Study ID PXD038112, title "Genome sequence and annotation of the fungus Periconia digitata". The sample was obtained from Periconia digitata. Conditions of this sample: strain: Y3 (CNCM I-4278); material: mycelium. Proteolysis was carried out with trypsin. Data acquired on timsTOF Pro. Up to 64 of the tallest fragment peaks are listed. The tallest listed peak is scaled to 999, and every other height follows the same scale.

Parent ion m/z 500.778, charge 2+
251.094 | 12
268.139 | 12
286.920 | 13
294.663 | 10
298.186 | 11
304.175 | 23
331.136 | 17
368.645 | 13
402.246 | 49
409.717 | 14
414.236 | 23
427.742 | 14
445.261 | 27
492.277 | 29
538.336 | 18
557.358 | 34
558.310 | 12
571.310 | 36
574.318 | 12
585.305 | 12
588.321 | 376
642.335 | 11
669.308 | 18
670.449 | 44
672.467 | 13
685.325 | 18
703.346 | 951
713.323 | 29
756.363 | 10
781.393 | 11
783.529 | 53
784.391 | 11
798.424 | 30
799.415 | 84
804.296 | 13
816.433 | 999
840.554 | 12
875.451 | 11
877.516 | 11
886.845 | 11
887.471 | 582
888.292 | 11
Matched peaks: y3 at 402.246, y4 at 588.321, y4 2+ at 294.663, y5 at 703.346, y6 at 816.433, y7 at 887.471, y5-H2O at 685.325, y6-H2O at 798.424, y6-NH3 at 799.415
Match: LALDWVQR (0.99)
Modified residues: none | Formula: C46H73N13O12 | Share of listed intensity explained: 84% | Cleavages seen: 5 of 7 | Residues whose order the peaks leave open: V6-R8